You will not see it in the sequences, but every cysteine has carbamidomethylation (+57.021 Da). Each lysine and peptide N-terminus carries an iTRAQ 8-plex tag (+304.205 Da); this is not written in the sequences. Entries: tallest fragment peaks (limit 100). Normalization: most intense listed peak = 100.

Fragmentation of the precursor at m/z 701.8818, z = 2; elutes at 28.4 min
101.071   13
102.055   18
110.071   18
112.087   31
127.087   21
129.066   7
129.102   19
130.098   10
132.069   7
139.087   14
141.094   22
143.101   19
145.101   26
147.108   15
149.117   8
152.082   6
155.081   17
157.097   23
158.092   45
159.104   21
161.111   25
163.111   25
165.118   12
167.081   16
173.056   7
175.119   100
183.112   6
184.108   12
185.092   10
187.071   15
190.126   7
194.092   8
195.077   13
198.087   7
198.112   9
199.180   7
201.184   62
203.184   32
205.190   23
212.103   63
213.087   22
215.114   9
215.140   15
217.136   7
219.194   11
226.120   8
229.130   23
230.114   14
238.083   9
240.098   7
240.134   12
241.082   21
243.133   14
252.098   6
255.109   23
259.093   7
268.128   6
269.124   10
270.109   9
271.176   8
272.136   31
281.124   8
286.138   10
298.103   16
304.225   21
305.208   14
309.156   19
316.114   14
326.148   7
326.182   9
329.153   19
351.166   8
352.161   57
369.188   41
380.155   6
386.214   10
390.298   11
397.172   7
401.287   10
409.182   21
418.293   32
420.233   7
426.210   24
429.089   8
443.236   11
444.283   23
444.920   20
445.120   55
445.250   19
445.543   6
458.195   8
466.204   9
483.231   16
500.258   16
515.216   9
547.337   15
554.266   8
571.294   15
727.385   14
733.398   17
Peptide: LEEGVAGGPNR (99%)
Mods: only the fixed ones
Molecular formula: C52[13C]7H99N18[15N]O20
Monoisotopic mass: 1401.7519 Da
Share of listed intensity explained: 34%
Bond coverage: 9 of 10
Source protein: Ribosome quality control complex subunit TCF25 (Tcf25, A0A8I6ASZ5)
Observed mass: 1401.749 Da
Stretches of unproven order: P9-N10
Fragment ions: y1 +R (175.119) | y3 +PN (386.214) | y4 +G (443.236) | y5 +G (500.258) | y6 +A (571.294) | y8 +GV (727.385) | b1 +L (418.293) | b2 +E (547.337) | b4 +EG (733.398) | y1-NH3 (158.092) | y2-NH3 (272.136) | y3-NH3 (369.188) | y4-NH3 (426.210) | y5-NH3 (483.231) | y6-NH3 (554.266) | a1 (390.298) | internal GGP (212.103) | internal EGV-H2O (268.128) | internal GPN (269.124) | internal EGV (286.138) | internal EEG-H2O (298.103) | internal EEG (316.114) | internal GGPN (326.148) | imm. E (102.055) | imm. R-NH3 (112.087) | tag ion (305.208)

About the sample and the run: Species of origin: Rattus rattus. Conditions of this sample: material: INS-1E insulinoma cells; strain: INS-1E. The proteins underwent trypsin digestion. Spectra were acquired by HCD fragmentation; the instrument was LTQ Orbitrap Velos.